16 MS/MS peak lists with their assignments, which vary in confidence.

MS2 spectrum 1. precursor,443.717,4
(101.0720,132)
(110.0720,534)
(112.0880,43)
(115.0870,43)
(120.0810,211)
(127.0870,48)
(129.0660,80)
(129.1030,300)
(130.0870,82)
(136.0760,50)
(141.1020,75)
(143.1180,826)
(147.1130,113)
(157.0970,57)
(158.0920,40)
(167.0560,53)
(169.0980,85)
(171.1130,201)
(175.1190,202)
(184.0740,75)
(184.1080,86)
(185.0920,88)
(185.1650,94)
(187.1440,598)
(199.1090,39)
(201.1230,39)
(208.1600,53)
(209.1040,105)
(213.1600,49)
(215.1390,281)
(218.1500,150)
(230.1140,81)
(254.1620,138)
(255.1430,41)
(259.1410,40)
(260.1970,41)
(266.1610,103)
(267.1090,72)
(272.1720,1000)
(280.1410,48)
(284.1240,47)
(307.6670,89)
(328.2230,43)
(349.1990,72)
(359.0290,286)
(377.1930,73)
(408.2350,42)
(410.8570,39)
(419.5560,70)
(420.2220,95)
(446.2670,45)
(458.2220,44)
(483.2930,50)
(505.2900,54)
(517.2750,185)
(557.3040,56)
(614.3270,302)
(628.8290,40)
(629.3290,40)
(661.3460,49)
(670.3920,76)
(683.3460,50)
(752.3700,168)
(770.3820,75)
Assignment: AVGATPAAHKSS(+79.97)PPSASR
Confidence: 65%
Alternative assignments: AVGAT(+79.97)PAAHKSSPPSASR (15%); AVGATPAAHKS(+79.97)SPPSASR (10%)
Observed mass: 1770.839 Da
Peak assignments under the best match: 110.07 is imm H, 112.09 is imm R-NH3, 143.12 is a2, 158.09 is y1-NH3, 171.11 is b2, 175.12 is y1, 230.11 is GAT internal, 259.14 is y5(2+), 280.14 is AAH internal, 307.67 is y6(2+), 377.19 is PAAH internal, 408.24 is AAHK internal, 420.22 is y4, 458.22 is y13(3+), 505.29 is PAAHK internal, 517.28 is y5, 614.33 is y6, 683.35 is y7-H3PO4, 770.38 is y8-H3PO4

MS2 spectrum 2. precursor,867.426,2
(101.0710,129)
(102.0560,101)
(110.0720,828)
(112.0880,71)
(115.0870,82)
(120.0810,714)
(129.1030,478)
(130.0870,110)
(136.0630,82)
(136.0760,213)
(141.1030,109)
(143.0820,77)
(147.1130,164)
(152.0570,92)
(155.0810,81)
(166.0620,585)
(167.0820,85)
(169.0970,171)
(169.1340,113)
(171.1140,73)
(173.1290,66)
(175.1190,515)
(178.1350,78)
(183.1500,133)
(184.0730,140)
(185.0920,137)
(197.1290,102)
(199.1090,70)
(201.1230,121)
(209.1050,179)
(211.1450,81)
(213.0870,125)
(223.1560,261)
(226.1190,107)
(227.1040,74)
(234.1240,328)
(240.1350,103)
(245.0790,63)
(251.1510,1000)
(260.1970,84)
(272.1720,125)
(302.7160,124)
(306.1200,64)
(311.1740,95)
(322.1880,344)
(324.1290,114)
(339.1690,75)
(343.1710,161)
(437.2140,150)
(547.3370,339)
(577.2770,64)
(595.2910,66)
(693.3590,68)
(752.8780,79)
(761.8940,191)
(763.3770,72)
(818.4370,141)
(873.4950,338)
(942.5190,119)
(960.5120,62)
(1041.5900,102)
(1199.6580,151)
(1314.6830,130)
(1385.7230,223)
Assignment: IHADGTVS(+79.97)PTQPFKR
Confidence: 98%
Alternative assignments: none found
Explained intensity: 59% | Observed mass: 1732.837 Da
Peak assignments: 101.07 is imm Q, 110.07 is imm H, 112.09 is imm R-NH3, 120.08 is imm F, 171.11 is PT-CO internal, 173.13 is TV-CO internal, 175.12 is y1, 199.11 is PT internal, 201.12 is TV internal, 209.11 is HA internal, 223.16 is a2, 226.12 is QP internal, 251.15 is b2, 322.19 is b3, 324.13 is HAD internal, 437.21 is b4, 547.34 is y4, 577.28 is b6-H2O, 595.29 is b6, 693.36 is y13-H3PO4(2+), 761.89 is y14-H3PO4(2+), 763.38 is b8-H3PO4, 818.44 is precursor-H3PO4(2+), 873.50 is y7, 942.52 is y8-H3PO4, 1041.59 is y9-H3PO4, 1199.66 is y11-H3PO4, 1314.68 is y12-H3PO4, 1385.72 is y13-H3PO4

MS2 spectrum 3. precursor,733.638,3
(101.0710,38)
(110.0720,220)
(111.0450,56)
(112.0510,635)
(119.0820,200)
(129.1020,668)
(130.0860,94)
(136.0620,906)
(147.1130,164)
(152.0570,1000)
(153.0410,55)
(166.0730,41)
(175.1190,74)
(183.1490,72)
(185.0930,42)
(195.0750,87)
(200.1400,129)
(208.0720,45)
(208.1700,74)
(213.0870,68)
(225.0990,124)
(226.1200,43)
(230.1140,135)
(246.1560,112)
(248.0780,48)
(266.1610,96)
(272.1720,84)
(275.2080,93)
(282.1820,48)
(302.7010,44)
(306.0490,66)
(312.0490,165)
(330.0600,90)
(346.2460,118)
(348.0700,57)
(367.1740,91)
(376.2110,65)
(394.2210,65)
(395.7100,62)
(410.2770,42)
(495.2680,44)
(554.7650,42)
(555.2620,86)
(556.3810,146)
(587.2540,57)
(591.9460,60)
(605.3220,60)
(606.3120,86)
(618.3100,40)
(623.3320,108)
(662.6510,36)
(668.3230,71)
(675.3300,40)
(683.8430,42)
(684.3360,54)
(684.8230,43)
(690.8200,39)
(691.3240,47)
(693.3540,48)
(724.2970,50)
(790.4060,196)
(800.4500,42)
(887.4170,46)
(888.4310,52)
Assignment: TQHKQPDS(+79.97)DS(+79.97)DDEPIAKK
Confidence: 99%
Alternative assignments: none found
Explained intensity: 27% | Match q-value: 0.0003 | Observed mass: 2197.892 Da
Peak assignments: 101.07 is imm Q, 110.07 is imm H, 129.10 is y1-H2O, 130.09 is y1-NH3, 147.11 is y1, 213.09 is b2-NH3, 230.11 is b2, 275.21 is y2, 346.25 is y3, 367.17 is b3, 495.27 is b4, 556.38 is y5, 605.32 is b5-H2O, 623.33 is b5, 800.45 is y7

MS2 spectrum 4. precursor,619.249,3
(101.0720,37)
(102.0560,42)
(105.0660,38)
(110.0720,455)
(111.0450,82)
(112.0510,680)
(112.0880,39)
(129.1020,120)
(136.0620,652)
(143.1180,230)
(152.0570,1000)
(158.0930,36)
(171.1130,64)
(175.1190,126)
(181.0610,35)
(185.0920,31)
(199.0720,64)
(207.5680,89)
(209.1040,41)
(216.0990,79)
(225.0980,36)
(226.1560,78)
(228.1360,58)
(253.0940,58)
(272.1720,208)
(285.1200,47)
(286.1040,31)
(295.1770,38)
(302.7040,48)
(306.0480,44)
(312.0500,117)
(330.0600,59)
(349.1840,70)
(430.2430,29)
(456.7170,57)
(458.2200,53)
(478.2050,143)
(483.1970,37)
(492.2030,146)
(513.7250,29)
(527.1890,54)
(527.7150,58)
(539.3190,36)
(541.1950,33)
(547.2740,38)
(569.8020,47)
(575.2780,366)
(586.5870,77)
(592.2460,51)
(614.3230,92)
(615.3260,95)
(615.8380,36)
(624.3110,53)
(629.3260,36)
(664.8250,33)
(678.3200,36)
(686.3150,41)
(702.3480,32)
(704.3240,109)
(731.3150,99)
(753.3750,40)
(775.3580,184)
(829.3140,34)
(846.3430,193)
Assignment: RSMT(+79.97)TGDDHAEPESSR
Confidence: 45%
Alternative assignments: RS(+79.97)MTTGDDHAEPESSR (35%); RSMTT(+79.97)GDDHAEPESSR (20%)
Observed mass: 1854.725 Da
Peak assignments under the best match: 102.06 is imm E, 110.07 is imm H, 112.09 is imm R-NH3, 158.09 is y1-NH3, 175.12 is y1, 349.18 is y3, 456.72 is y8(2+), 458.22 is b4-H3PO4, 492.20 is b9-H3PO4(2+), 527.72 is b10-H3PO4(2+), 541.20 is b9(2+), 575.28 is y5, 586.59 is precursor-H3PO4(3+), 592.25 is b11-H3PO4(2+), 686.32 is y6-H2O, 704.32 is y6, 731.32 is b7-H3PO4, 775.36 is y7, 846.34 is b8-H3PO4

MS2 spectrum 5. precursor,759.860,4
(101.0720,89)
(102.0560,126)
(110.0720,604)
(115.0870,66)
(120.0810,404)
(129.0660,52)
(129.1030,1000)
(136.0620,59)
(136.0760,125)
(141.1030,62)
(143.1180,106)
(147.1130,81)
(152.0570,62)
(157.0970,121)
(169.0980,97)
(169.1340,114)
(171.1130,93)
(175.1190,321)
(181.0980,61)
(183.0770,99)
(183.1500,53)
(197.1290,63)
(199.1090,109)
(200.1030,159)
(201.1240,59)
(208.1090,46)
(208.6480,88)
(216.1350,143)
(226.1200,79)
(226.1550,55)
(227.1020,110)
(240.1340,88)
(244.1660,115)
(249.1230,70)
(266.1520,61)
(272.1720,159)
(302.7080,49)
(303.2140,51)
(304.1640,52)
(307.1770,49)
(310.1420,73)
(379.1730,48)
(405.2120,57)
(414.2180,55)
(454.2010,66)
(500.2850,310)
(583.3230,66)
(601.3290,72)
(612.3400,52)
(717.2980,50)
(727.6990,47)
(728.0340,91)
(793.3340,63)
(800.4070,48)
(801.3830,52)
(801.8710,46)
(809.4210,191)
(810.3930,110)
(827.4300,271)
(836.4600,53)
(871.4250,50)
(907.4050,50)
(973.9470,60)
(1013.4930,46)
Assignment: GVSPRPIEGTGAS(+79.97)KPSGHNNGEPETPVER
Confidence: 25%
Alternative assignments: GVS(+79.97)PRPIEGTGASKPSGHNNGEPETPVER (25%); GVSPRPIEGTGASKPS(+79.97)GHNNGEPETPVER (20%); GVSPRPIEGT(+79.97)GASKPSGHNNGEPETPVER (10%)
Observed mass: 3035.411 Da
Peak assignments under the best match: 101.07 is GA-CO internal, 102.06 is imm E, 110.07 is imm H, 129.07 is GA internal, 129.10 is a2, 157.10 is b2, 169.13 is PV-CO internal, 171.11 is TP-CO internal, 175.12 is y1, 181.10 is TP-H2O internal, 197.13 is PV internal, 199.11 is TP internal, 216.14 is a3, 226.12 is b3-H2O, 226.16 is KP internal, 227.10 is EP internal, 304.16 is y2, 379.17 is PSGH internal, 405.21 is y7-H2O(2+), 414.22 is y7(2+), 500.29 is y4, 583.32 is y5-H2O, 601.33 is y5, 801.38 is b16(2+), 801.87 is y15-NH3(2+), 809.42 is y7-H2O, 810.39 is y7-NH3, 827.43 is y7, 836.46 is b8, 1013.49 is y9

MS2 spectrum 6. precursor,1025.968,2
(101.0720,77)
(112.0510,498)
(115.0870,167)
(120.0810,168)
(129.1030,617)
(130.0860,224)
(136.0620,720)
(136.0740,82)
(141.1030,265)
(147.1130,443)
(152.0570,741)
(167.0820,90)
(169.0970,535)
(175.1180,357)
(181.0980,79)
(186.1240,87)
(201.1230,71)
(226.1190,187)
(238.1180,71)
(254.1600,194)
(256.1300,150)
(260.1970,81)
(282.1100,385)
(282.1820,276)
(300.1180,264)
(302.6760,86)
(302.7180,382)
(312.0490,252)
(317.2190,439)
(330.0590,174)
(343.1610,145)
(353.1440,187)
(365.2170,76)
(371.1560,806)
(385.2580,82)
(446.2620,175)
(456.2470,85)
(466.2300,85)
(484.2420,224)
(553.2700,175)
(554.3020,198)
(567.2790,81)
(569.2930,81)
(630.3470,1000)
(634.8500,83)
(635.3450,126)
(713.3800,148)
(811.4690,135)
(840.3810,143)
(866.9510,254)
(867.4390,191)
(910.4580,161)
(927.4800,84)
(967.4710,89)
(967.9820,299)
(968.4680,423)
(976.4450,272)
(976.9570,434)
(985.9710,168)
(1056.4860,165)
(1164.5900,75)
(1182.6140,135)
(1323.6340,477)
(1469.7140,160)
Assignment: DSPALTADERPST(+79.97)PSEGLK
Confidence: 80%
Alternative assignments: DSPALTADERPS(+79.97)TPSEGLK (15%)
Observed mass: 2049.921 Da
Peak assignments under the best match: 129.10 is y1-H2O, 130.09 is y1-NH3, 147.11 is y1, 238.12 is SPA-H2O internal, 256.13 is SPA internal, 260.20 is y2, 282.11 is b3-H2O, 282.18 is PAL internal, 300.12 is b3, 317.22 is y3, 343.16 is a4, 353.14 is b4-H2O, 371.16 is b4, 446.26 is y4, 456.25 is a5, 466.23 is b5-H2O, 484.24 is b5, 567.28 is b6-H2O, 569.29 is PALTAD internal, 630.35 is y6, 713.38 is y7-H3PO4, 968.47 is y18(2+), 1056.49 is b10, 1182.61 is y11-H3PO4, 1323.63 is b13-H3PO4, 1469.71 is y14-H3PO4

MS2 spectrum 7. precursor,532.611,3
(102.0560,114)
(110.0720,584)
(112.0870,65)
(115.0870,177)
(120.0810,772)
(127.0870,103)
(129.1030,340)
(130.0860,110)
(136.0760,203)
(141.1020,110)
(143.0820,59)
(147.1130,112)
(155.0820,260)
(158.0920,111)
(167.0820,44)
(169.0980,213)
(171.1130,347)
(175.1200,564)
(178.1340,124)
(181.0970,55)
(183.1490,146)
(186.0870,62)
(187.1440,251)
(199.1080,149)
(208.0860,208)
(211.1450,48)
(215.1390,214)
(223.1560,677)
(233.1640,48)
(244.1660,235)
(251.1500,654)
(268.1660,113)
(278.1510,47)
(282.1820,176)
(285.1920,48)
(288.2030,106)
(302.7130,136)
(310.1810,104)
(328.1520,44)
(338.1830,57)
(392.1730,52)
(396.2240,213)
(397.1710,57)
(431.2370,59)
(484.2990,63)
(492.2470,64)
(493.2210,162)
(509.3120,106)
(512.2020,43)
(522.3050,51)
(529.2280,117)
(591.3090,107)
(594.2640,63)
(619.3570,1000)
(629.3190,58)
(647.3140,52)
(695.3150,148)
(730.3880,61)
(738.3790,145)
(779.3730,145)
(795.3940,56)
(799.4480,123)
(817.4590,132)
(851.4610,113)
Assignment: HLPTESNPTPALYR
Confidence: 90%
Alternative assignments: none found
Explained intensity: 55% | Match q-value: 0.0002 | Observed mass: 1594.811 Da
Peak assignments: 102.06 is imm E, 110.07 is imm H, 112.09 is imm R-NH3, 136.08 is imm Y, 141.10 is PA-CO internal, 158.09 is y1-NH3, 169.10 is PA internal, 171.11 is PT-CO internal, 175.12 is y1, 181.10 is PT-H2O internal, 183.15 is LP-CO internal, 199.11 is PT internal, 211.15 is LP internal, 223.16 is a2, 251.15 is b2, 282.18 is PAL internal, 310.18 is y5(2+), 328.15 is PTE internal, 338.18 is y2, 431.24 is b4-H2O, 522.31 is y4, 529.23 is PTESN internal, 619.36 is y5, 647.31 is b6-H2O, 779.37 is b7, 799.45 is y7-H2O, 817.46 is y7

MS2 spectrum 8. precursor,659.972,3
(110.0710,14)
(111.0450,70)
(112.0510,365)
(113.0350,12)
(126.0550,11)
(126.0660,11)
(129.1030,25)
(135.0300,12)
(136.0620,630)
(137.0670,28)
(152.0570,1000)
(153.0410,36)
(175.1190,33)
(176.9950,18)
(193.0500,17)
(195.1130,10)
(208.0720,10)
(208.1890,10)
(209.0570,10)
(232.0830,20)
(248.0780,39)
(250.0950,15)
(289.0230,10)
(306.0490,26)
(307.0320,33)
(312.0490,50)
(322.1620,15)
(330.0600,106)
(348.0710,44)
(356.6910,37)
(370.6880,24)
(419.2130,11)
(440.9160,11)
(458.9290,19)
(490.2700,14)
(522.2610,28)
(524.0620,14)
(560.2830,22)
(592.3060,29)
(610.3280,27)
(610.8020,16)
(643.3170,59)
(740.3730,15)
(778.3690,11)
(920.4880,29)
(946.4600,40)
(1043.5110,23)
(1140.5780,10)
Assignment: RTSTNT(+79.97)PPPPAADTGASTR
Confidence: 90%
Alternative assignments: none found
Explained intensity: 10% | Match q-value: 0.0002 | Observed mass: 1976.894 Da
Peak assignments: 175.12 is y1, 322.16 is b6-H3PO4(2+), 370.69 is b7-H3PO4(2+), 419.21 is b8-H3PO4(2+), 522.26 is y11(2+), 560.28 is b5, 592.31 is y6, 610.80 is y13-NH3(2+), 643.32 is b6-H3PO4, 740.37 is b7-H3PO4, 778.37 is y8, 946.46 is y10, 1043.51 is y11

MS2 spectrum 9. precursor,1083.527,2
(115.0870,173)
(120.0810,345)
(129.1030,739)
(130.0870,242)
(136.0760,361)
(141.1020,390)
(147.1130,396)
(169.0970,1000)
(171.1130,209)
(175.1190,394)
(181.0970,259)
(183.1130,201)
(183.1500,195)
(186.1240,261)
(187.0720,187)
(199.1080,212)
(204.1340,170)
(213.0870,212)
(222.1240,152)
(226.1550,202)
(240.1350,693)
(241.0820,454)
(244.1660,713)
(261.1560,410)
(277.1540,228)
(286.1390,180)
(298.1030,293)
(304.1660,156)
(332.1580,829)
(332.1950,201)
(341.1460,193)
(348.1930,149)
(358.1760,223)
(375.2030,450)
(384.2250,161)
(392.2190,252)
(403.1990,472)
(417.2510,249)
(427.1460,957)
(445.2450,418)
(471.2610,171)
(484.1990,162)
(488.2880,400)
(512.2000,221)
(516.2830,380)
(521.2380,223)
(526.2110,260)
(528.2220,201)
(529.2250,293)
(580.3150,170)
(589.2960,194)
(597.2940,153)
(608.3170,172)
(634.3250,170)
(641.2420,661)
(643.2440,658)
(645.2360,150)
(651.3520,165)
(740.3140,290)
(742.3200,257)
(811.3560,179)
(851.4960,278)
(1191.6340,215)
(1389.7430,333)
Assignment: APAYLYPTPENPLGTVAS(+79.97)PK
Confidence: 95%
Alternative assignments: none found
Explained intensity: 41% | Observed mass: 2165.039 Da
Peak assignments: 129.10 is y1-H2O, 130.09 is y1-NH3, 136.08 is imm Y, 141.10 is a2, 147.11 is y1, 169.10 is b2, 222.12 is b3-H2O, 226.16 is y2-H2O, 240.14 is b3, 244.17 is y2, 341.15 is PEN internal, 348.19 is AYL internal, 375.20 is a4, 384.23 is y4-H3PO4, 403.20 is b4, 445.25 is PAYL internal, 488.29 is a5, 516.28 is b5, 851.50 is y9-H3PO4, 1191.63 is y12-H3PO4, 1389.74 is y14-H3PO4

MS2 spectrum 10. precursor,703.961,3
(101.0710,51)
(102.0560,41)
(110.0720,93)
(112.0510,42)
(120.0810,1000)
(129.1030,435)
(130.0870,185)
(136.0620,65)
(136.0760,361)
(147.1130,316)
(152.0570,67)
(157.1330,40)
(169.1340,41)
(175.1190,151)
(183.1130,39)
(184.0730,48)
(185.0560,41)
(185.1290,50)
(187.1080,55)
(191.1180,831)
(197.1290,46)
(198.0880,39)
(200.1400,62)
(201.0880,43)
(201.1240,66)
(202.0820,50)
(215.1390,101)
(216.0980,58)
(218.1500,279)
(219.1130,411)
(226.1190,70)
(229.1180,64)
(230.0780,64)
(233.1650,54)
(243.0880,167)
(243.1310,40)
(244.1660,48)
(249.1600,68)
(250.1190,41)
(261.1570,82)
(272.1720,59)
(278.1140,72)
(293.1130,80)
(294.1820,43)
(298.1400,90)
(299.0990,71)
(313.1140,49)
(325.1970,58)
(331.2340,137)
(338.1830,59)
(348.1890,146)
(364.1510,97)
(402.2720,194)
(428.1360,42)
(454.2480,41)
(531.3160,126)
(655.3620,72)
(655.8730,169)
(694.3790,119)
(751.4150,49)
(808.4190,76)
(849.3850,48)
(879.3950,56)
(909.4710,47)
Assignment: AFLDNDS(+79.97)QDDTNYEALAK
Confidence: 90%
Alternative assignments: AFLDNDSQDDT(+79.97)NYEALAK (5%)
Explained intensity: 70% | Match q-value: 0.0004 | Observed mass: 2108.861 Da
Peak assignments under the best match: 101.07 is imm Q, 102.06 is imm E, 120.08 is imm F, 129.10 is y1-H2O, 130.09 is y1-NH3, 136.08 is imm Y, 147.11 is y1, 157.13 is AL-CO internal, 185.13 is AL internal, 191.12 is a2, 198.09 is TN-H2O internal, 200.14 is y2-H2O, 201.09 is EA internal, 201.12 is y2-NH3, 202.08 is DN-CO internal, 216.10 is TN internal, 218.15 is y2, 219.11 is b2, 229.12 is LD internal, 230.08 is DN internal, 250.12 is NY-CO internal, 278.11 is NY internal, 293.11 is YE internal, 331.23 is y3, 364.15 is YEA internal, 402.27 is y4, 531.32 is y5, 694.38 is y6, 808.42 is y7, 909.47 is y8

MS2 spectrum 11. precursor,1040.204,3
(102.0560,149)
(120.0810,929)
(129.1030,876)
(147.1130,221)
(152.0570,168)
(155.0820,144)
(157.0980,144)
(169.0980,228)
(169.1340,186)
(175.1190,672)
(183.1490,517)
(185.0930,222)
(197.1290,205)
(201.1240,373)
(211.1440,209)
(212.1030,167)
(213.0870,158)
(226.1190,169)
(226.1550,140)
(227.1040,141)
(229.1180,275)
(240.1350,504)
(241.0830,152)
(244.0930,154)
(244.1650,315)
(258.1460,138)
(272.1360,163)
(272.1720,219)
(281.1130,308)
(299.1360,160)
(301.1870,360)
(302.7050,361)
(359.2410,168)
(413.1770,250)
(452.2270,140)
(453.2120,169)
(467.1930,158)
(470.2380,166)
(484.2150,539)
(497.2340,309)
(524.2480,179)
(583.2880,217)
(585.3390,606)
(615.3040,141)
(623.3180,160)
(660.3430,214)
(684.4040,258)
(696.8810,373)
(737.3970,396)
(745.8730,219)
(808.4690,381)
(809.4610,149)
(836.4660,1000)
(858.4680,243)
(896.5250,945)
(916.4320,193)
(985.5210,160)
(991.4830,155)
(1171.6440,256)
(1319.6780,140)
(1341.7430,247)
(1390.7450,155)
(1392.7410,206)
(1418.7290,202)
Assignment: RDPTPAVVPSNNAVPIPSGTAT(+79.97)PTLPVVDR
Confidence: 65%
Alternative assignments: RDPTPAVVPSNNAVPIPSGT(+79.97)ATPTLPVVDR (15%); RDPTPAVVPSNNAVPIPS(+79.97)GTATPTLPVVDR (5%)
Observed mass: 3117.590 Da
Peak assignments under the best match: 175.12 is y1, 272.14 is b2, 299.14 is PSN internal, 413.18 is PSNN internal, 452.23 is b4-H2O, 453.21 is b4-NH3, 470.24 is b4, 484.22 is PSNNA internal, 583.29 is PSNNAV internal, 585.34 is y5, 660.34 is b13(2+), 696.88 is y14-H3PO4(2+), 737.40 is b7, 745.87 is y14(2+), 808.47 is a8, 836.47 is b8, 896.53 is y8, 1319.68 is b13

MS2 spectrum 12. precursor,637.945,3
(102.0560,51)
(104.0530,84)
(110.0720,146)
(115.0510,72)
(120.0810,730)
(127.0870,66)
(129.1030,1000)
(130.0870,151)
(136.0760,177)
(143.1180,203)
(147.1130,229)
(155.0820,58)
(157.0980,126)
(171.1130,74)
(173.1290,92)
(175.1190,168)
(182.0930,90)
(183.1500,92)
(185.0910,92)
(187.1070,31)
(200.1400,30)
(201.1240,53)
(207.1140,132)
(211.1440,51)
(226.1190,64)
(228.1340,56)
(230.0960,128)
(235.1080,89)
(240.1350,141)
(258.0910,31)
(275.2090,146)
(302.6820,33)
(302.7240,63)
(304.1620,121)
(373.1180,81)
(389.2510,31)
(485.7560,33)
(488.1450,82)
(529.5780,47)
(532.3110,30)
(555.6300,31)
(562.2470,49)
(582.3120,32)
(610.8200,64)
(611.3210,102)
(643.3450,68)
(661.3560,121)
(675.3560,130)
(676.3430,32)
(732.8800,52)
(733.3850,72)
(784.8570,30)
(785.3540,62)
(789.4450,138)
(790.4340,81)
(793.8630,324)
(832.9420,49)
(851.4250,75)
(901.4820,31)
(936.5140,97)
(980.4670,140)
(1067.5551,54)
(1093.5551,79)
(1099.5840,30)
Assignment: GGLGS(+79.97)MDDYFKEQEKK
Confidence: 99%
Alternative assignments: none found
Explained intensity: 50% | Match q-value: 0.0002 | Observed mass: 1910.813 Da
Peak assignments: 102.06 is imm E, 104.05 is imm M, 115.05 is b2, 120.08 is imm F, 129.10 is y1-H2O, 130.09 is y1-NH3, 136.08 is imm Y, 147.11 is y1, 200.14 is a3, 228.13 is b3, 275.21 is y2, 532.31 is y4, 643.35 is y5-H2O, 661.36 is y5, 789.45 is y6, 793.86 is y13-H3PO4(2+), 936.51 is y7, 1099.58 is y8

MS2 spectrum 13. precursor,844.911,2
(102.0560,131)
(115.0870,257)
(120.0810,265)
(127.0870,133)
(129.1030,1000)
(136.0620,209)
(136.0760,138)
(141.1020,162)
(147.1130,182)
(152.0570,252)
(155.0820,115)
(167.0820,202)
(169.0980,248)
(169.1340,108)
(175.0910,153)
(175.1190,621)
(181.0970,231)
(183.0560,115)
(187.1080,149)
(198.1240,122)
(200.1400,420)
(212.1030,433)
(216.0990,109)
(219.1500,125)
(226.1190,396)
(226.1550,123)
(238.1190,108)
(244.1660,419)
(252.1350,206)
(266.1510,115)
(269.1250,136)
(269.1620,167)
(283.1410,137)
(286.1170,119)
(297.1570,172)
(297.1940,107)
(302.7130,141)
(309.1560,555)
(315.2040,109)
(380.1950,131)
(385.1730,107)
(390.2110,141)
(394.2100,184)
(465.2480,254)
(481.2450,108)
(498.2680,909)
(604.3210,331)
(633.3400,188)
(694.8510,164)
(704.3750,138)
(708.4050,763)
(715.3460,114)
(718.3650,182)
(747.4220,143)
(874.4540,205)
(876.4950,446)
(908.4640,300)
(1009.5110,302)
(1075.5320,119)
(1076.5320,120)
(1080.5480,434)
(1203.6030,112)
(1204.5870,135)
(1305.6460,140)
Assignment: AKSVS(+79.97)EMPAPPAQAPK
Confidence: 45%
Alternative assignments: AKS(+79.97)VSEMPAPPAQAPK (40%)
Observed mass: 1687.807 Da
Peak assignments under the best match: 102.06 is imm E, 129.10 is y1-H2O, 147.11 is y1, 200.14 is b2, 226.16 is y2-H2O, 244.17 is y2, 269.16 is b3-H2O, 297.19 is y3-H2O, 315.20 is y3, 708.41 is y7, 715.35 is b7-H3PO4, 876.50 is y9

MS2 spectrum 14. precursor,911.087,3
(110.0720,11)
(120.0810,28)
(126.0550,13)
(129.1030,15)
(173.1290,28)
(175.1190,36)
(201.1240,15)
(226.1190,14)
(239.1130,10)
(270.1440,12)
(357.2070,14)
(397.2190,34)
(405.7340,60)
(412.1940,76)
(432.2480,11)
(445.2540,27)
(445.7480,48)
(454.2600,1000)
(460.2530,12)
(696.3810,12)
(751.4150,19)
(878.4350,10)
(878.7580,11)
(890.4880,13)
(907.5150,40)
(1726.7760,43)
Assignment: DRAS(+79.97)PTSSGPQVSPFDDPPPRPTSR
Confidence: 75%
Alternative assignments: DRASPTSSGPQVS(+79.97)PFDDPPPRPTSR (5%)
Observed mass: 2730.239 Da
Peak assignments under the best match: 120.08 is imm F, 175.12 is y1, 226.12 is PQ internal, 357.21 is y6(2+), 397.22 is y7-NH3(2+), 405.73 is y7(2+), 412.19 is b4-H3PO4, 445.25 is y8-H2O(2+), 445.75 is y8-NH3(2+), 454.26 is y8(2+), 460.25 is y4, 696.38 is y6-NH3, 878.44 is precursor-H3PO4(3+), 890.49 is y8-NH3, 907.52 is y8, 1726.78 is b17-H3PO4

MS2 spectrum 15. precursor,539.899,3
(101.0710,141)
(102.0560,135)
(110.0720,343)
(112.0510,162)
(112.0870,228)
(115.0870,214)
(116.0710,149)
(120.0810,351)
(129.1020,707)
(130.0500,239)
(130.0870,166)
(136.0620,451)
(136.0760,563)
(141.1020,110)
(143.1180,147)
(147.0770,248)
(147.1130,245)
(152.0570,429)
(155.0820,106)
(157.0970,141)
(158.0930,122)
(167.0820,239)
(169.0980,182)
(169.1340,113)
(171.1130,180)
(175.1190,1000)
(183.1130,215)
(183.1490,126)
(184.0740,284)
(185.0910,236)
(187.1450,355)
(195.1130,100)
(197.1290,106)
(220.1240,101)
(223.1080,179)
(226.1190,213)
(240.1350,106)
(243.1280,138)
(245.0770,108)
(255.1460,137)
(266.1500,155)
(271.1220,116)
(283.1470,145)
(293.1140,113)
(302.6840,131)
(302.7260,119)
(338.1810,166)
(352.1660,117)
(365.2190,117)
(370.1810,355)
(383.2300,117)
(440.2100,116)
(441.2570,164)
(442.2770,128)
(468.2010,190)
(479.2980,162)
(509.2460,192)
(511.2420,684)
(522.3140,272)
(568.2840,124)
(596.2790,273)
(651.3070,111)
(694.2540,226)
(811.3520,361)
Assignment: RGSS(+79.97)PELGGNNMYR
Confidence: 60%
Alternative assignments: RGS(+79.97)SPELGGNNMYR (30%)
Observed mass: 1616.675 Da
Peak assignments under the best match: 102.06 is imm E, 112.09 is imm R-NH3, 136.08 is imm Y, 158.09 is y1-NH3, 175.12 is y1, 283.15 is b3-H2O, 338.18 is y2, 370.18 is b4-H3PO4, 596.28 is b6-H3PO4, 694.25 is b6, 811.35 is y7

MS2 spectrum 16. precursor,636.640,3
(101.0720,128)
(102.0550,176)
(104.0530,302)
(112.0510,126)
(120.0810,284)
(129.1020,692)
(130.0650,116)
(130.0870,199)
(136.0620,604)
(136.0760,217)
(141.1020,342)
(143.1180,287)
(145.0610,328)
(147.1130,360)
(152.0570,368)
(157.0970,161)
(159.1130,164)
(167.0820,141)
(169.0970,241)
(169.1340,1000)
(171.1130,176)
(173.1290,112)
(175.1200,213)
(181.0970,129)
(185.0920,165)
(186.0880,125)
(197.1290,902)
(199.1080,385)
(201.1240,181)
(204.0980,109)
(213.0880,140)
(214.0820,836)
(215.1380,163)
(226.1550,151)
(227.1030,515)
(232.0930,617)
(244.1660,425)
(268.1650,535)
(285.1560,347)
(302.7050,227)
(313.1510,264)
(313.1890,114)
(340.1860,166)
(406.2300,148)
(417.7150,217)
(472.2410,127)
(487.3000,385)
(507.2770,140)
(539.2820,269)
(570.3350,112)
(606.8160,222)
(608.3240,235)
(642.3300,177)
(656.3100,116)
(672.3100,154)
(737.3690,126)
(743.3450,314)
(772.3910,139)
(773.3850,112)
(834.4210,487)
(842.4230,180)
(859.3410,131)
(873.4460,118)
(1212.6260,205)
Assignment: SGSVPVAPELTSDT(+79.97)PSRK
Confidence: 90%
Alternative assignments: SGSVPVAPELTS(+79.97)DTPSRK (5%)
Explained intensity: 33% | Observed mass: 1906.898 Da
Peak assignments under the best match: 102.06 is imm E, 129.10 is y1-H2O, 130.09 is y1-NH3, 145.06 is b2, 147.11 is y1, 204.10 is a3, 214.08 is b3-H2O, 232.09 is b3, 268.17 is PVA internal, 313.15 is b4-H2O, 340.19 is PEL internal, 487.30 is y4, 570.34 is y5-H3PO4, 606.82 is y11-H3PO4(2+), 642.33 is y12-H3PO4(2+), 772.39 is y7-H3PO4, 873.45 is y8-H3PO4, 1212.63 is y11-H3PO4

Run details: Material from Neurospora crassa was analysed. Digest: trypsin. Instrument = Q Exactive.